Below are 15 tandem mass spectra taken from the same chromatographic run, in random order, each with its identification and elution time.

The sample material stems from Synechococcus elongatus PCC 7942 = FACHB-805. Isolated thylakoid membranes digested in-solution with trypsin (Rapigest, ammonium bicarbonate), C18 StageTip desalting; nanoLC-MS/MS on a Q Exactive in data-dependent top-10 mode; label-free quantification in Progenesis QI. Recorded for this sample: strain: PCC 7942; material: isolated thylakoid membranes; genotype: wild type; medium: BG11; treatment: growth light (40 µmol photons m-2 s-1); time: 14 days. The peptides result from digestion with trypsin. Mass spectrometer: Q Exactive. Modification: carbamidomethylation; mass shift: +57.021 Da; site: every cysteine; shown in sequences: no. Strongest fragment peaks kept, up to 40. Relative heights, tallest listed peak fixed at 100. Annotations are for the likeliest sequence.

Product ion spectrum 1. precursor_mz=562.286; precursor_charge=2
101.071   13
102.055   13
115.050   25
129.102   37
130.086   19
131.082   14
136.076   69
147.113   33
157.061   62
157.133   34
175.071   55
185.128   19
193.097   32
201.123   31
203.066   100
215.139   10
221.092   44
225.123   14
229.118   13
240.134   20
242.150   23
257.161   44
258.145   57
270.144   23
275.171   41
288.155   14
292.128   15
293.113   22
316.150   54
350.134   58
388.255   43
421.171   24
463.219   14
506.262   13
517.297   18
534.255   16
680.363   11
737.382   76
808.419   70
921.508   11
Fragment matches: Q immonium (101.07), E immonium (102.06), y1-H2O (129.10), y1-NH3 (130.09), Y immonium (136.08), y1 (147.11), internal LA-CO (157.13), a2 (175.07), internal LA (185.13), internal GY-CO (193.10), internal DL-CO (201.12), b2 (203.07), internal GY (221.09), internal DL (229.12), internal LQ (242.15), y2-H2O (257.16), y2-NH3 (258.15), y2 (275.17), a3 (288.16), internal AGY (292.13), internal YE (293.11), b3 (316.15), internal GYE (350.13), y3 (388.26), internal AGYE (421.17), internal GYEL (463.22), y4 (517.30), internal YELQ (534.26), y5 (680.36), y6 (737.38), y7 (808.42), y8 (921.51)
Proposed sequence: SDLAGYELQK - 0.99
Eluted at 37.8 min

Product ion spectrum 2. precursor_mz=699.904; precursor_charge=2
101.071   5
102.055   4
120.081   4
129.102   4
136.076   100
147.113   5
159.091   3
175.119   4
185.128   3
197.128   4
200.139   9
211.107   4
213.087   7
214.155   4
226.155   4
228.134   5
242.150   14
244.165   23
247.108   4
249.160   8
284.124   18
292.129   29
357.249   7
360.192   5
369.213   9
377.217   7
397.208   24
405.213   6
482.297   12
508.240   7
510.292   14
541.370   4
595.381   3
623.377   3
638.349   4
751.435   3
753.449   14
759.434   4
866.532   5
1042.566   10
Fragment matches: a2 (101.07), y1-H2O (129.10), Y immonium (136.08), y1 (147.11), internal AL (185.13), internal PD (213.09), internal IQ-CO (214.16), y2-H2O (226.16), internal IQ (242.15), y2 (244.17), internal PDA (284.12), b3 (292.13), y3 (357.25), a4 (377.22), internal LPDA (397.21), b4 (405.21), internal PDALL (510.29), y5 (541.37), y7 (753.45), y8 (866.53)
Proposed sequence: AGYIQLPDALLPK - 0.99
Eluted at 63.7 min

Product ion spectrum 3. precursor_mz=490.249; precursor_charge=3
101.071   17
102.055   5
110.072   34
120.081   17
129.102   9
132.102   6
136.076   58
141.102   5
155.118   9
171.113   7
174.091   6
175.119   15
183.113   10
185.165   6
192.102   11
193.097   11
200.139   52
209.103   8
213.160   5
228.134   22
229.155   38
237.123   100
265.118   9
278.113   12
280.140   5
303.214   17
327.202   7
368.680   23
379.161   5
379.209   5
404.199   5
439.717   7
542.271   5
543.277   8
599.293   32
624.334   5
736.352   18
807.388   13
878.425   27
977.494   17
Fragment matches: H immonium (110.07), F immonium (120.08), Y immonium (136.08), internal VA (171.11), y1 (175.12), internal IV-CO (185.17), internal NI-CO (200.14), internal AH (209.10), internal IV (213.16), internal NI (228.13), a2 (237.12), b2 (265.12), internal YN (278.11), internal AAH (280.14), internal NIV (327.20), y6(2+) (368.68), b3 (379.16), y3 (379.21), y7(2+) (404.20), y8(2+) (439.72), y4 (542.27), y5 (599.29), y6 (736.35), y7 (807.39), y8 (878.43), y9 (977.49)
Proposed sequence: TYNIVAAHGYFGR - 0.99
Eluted at 44.6 min

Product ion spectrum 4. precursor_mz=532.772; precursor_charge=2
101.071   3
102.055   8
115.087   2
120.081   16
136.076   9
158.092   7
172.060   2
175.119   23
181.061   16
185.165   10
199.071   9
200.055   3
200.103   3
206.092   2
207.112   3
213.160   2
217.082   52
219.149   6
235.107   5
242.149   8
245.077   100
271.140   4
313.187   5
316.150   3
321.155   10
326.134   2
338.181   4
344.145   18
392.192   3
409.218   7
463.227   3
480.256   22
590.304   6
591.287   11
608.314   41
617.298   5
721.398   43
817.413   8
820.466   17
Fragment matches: Q immonium (101.07), E immonium (102.06), Y immonium (136.08), y1-NH3 (158.09), y1 (175.12), internal VI-CO (185.17), internal QA (200.10), internal AY-CO (207.11), internal VI (213.16), a2 (217.08), internal AY (235.11), internal IQ (242.15), b2 (245.08), internal QAA (271.14), internal IQA (313.19), a3 (316.15), y2-NH3 (321.16), b3-H2O (326.13), y2 (338.18), b3 (344.15), y3-NH3 (392.19), y3 (409.22), y4-NH3 (463.23), y4 (480.26), y5-NH3 (591.29), y5 (608.31), y6 (721.40), y7 (820.47)
Proposed sequence: DEVIQAAYR - 0.99
Eluted at 35.9 min

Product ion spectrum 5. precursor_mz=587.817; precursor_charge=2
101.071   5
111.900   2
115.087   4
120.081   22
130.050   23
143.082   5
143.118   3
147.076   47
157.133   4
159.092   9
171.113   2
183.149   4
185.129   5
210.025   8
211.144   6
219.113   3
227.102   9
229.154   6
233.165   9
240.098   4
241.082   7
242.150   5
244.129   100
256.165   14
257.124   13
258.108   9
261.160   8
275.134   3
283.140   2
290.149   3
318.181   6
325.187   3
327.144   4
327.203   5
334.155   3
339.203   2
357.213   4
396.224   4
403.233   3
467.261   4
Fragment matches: Q immonium (101.07), a2 (115.09), F immonium (120.08), y1-NH3 (130.05), b2 (143.08), y1 (147.08), internal AL-CO (157.13), W immonium (159.09), internal LP-CO (183.15), internal AL (185.13), internal LP (211.14), internal AF (219.11), y2-NH3 (227.10), y2 (244.13), b3 (256.17), b4 (327.20), internal FW (334.16), y3-H2O (339.20), y3 (357.21), internal ALAF (403.23)
Proposed sequence: AALAFWSALPQ - 0.99
Eluted at 76.6 min

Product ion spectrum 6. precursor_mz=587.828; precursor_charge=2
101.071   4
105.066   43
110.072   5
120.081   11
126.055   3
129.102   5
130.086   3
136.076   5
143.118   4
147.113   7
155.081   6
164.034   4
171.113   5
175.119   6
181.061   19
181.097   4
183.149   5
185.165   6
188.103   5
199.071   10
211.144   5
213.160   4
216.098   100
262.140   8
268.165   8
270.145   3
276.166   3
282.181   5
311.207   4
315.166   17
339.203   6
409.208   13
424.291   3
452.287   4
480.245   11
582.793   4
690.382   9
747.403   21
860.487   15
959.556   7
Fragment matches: Q immonium (101.07), F immonium (120.08), y1-H2O (129.10), y1-NH3 (130.09), internal LG-CO (143.12), y1 (147.11), internal GP (155.08), internal LG (171.11), internal PL-CO (183.15), internal VL-CO (185.17), a2 (188.10), b2-NH3 (199.07), internal PL (211.14), internal VL (213.16), b2 (216.10), y2 (262.14), internal LGP (268.17), internal PLA (282.18), b3 (315.17), internal GPLA (339.20), y3 (409.21), y4 (480.25), y6 (690.38), y7 (747.40), y8 (860.49), y9 (959.56)
Proposed sequence: SQVLGPLAFDK - 0.99
Eluted at 51.7 min

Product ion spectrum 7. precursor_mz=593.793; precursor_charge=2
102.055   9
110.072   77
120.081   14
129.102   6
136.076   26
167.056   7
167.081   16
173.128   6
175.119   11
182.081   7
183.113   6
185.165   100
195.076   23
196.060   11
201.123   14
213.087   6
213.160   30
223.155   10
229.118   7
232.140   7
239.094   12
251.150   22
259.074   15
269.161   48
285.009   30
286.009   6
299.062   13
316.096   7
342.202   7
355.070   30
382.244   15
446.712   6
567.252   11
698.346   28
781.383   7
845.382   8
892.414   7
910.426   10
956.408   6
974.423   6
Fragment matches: E immonium (102.06), H immonium (110.07), a2 (185.17), internal VE-CO (201.12), b2 (213.16), internal VE (229.12), y2-H2O (251.15), y2 (269.16), b3 (342.20), y3 (382.24), y7 (698.35), y8-CH4SO (781.38), y8 (845.38), y9-CH4SO (910.43), y9-H2O (956.41), y9 (974.42)
Proposed sequence: LVEM[Oxidation]GGSDLHL - 0.99
Eluted at 42.8 min

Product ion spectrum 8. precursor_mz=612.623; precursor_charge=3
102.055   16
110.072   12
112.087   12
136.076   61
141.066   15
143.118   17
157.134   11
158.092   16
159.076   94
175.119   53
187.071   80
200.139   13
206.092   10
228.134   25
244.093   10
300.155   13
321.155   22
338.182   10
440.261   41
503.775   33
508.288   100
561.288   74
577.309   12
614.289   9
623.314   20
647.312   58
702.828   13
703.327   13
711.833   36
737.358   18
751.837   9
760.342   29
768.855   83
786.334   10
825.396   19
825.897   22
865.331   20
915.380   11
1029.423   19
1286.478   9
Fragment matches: E immonium (102.06), R-NH3 immonium (112.09), Y immonium (136.08), y1-NH3 (158.09), a2 (159.08), y1 (175.12), b2 (187.07), internal LN-CO (200.14), internal LN (228.13), internal NE (244.09), b3 (300.16), y2-NH3 (321.16), y2 (338.18), y8(2+) (503.78), y4 (508.29), y9(2+) (561.29), y5 (623.31), y11(2+) (647.31), y12-H2O(2+) (702.83), y12-NH3(2+) (703.33), y12(2+) (711.83), y6 (737.36), y13-NH3(2+) (760.34), y13(2+) (768.86), y14(2+) (825.40), y14(2+) isotope (825.90)
Proposed sequence: DALNEGDDRINN[Deamidated]GIYR - 0.99
Eluted at 40.5 min

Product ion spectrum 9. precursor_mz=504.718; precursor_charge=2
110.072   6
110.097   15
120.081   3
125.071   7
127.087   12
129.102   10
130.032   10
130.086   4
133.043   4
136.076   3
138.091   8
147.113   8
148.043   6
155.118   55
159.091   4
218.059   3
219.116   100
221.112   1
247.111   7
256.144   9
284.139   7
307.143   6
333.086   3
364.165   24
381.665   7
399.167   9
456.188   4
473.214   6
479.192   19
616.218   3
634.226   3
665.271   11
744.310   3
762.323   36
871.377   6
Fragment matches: y1-H2O (129.10), y1-NH3 (130.09), C(cam) immonium (133.04), y1 (147.11), W immonium (159.09), internal GC (218.06), a2 (219.12), b2 (247.11), internal PW-CO (256.14), internal PW (284.14), y2 (307.14), internal DGC (333.09), y3 (364.17), y6(2+) (381.67), internal PWD (399.17), internal PWDG (456.19), y4 (479.19), internal PWDGC (616.22), y5 (665.27), y6-H2O (744.31), y6 (762.32)
Proposed sequence: M[Oxidation]VPWDGCK - 0.99
Eluted at 33.5 min

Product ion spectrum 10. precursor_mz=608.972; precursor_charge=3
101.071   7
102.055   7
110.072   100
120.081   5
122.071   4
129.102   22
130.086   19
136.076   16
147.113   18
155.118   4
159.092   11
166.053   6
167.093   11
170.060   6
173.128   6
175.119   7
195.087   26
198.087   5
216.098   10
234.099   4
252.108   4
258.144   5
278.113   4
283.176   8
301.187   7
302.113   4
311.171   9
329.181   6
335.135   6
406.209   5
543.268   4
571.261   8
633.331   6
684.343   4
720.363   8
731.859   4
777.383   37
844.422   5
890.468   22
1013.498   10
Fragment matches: Q immonium (101.07), E immonium (102.06), H immonium (110.07), y1-H2O (129.10), y1-NH3 (130.09), Y immonium (136.08), y1 (147.11), a2 (167.09), b2 (195.09), b3-H2O (234.10), b3 (252.11), y2-H2O (258.14), internal GGY (278.11), internal GGYG (335.14), a6 (543.27), b6 (571.26), b7 (684.34), b14(2+) (731.86), y16(2+) (844.42), y9 (1013.50)
Proposed sequence: HGGYGVIQPRPEGNSEK - 0.99
Eluted at 30.9 min

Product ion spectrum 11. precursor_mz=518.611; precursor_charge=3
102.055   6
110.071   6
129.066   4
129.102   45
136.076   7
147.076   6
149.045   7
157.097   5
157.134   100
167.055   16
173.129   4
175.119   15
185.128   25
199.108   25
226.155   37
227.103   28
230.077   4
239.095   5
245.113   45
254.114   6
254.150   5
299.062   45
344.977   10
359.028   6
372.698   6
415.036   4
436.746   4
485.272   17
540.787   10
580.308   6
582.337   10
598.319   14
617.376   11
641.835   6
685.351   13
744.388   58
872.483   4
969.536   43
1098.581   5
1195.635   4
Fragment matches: E immonium (102.06), a2 (157.13), y1 (175.12), b2 (185.13), internal PE-CO (199.11), internal PK (226.16), internal PE (227.10), b3-H2O (254.15), y6(2+) (372.70), y7(2+) (436.75), y8(2+) (485.27), y9-H2O(2+) (540.79), y10(2+) (598.32), y11(2+) (641.84), y12(2+) (685.35), y6 (744.39), y7 (872.48), y8 (969.54), y9 (1098.58), y10 (1195.64)
Proposed sequence: AISSPEPKPEELTR - 0.99
Eluted at 32.5 min

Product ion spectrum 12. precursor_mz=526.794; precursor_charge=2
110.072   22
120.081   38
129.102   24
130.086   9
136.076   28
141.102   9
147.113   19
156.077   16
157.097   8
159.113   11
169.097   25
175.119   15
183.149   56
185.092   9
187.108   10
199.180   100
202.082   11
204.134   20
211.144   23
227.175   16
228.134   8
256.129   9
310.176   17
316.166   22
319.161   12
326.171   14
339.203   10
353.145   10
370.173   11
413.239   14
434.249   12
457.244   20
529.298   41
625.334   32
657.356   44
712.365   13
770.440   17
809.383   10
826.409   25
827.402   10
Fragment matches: F immonium (120.08), y1-H2O (129.10), y1-NH3 (130.09), Y immonium (136.08), internal PA-CO (141.10), y1 (147.11), internal SP-CO (157.10), internal PA (169.10), internal SP (185.09), a2 (199.18), internal NS (202.08), b2 (227.18), internal IN (228.13), y4-NH3(2+) (256.13), y2 (310.18), internal PAF (316.17), internal NSPA (370.17), y3 (457.24), y5 (625.33), y6 (712.37), y7-NH3 (809.38), y7 (826.41)
Proposed sequence: IINSPAFYK - 0.99
Eluted at 40.1 min

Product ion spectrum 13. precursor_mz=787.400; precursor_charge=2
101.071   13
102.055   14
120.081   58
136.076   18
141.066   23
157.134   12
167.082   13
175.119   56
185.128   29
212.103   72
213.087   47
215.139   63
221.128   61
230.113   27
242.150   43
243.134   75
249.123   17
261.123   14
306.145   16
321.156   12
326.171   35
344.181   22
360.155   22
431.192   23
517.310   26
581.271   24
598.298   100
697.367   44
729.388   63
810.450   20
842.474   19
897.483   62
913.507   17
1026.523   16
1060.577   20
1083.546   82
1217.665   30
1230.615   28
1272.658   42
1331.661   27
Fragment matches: E immonium (102.06), F immonium (120.08), Y immonium (136.08), y1 (175.12), a2 (215.14), internal TF-CO (221.13), b2 (243.13), internal TF (249.12), internal PY (261.12), internal TFG (306.15), y2-NH3 (321.16), b3-H2O (326.17), b3 (344.18), y4-NH3 (581.27), y4 (598.30), y5 (697.37), y6 (810.45), y7 (897.48), y8 (1026.52), y9 (1083.55), y10 (1230.62), y11 (1331.66)
Proposed sequence: LETFGESIVPYYR - 0.99
Eluted at 58.6 min

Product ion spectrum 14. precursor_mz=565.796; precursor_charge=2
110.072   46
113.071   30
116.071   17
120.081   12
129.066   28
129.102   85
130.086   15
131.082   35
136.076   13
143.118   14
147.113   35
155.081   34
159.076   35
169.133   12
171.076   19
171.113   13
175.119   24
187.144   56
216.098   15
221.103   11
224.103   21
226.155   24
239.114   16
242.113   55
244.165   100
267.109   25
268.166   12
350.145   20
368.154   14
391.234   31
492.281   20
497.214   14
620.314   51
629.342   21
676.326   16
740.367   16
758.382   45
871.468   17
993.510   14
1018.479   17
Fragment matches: H immonium (110.07), F immonium (120.08), y1-H2O (129.10), y1-NH3 (130.09), a2 (131.08), y1 (147.11), b2 (159.08), internal HT-H2O (221.10), y2-H2O (226.16), internal HT (239.11), b3-H2O (242.11), y2 (244.17), internal EH (267.11), internal EHT-H2O (350.15), internal EHT (368.15), y3 (391.23), y4 (492.28), y5 (629.34), y6 (758.38), y7 (871.47)
Proposed sequence: ASTIEHTFPK - 0.99
Eluted at 27.2 min

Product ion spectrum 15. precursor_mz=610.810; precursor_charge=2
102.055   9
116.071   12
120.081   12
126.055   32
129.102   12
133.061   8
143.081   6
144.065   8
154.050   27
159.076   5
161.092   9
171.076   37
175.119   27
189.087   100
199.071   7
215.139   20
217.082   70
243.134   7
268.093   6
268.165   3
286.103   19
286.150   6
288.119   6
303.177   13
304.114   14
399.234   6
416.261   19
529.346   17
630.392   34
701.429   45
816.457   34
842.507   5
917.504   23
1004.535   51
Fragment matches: E immonium (102.06), y1 (175.12), a2 (189.09), b2-H2O (199.07), internal TL (215.14), b2 (217.08), b3-H2O (286.10), y2-NH3 (286.15), internal TDA (288.12), y2 (303.18), b3 (304.11), y3-NH3 (399.23), y3 (416.26), y4 (529.35), y5 (630.39), y6 (701.43), y7 (816.46), y8 (917.50), y9 (1004.54)
Proposed sequence: SESTDATLLQR - 0.99
Eluted at 33.6 min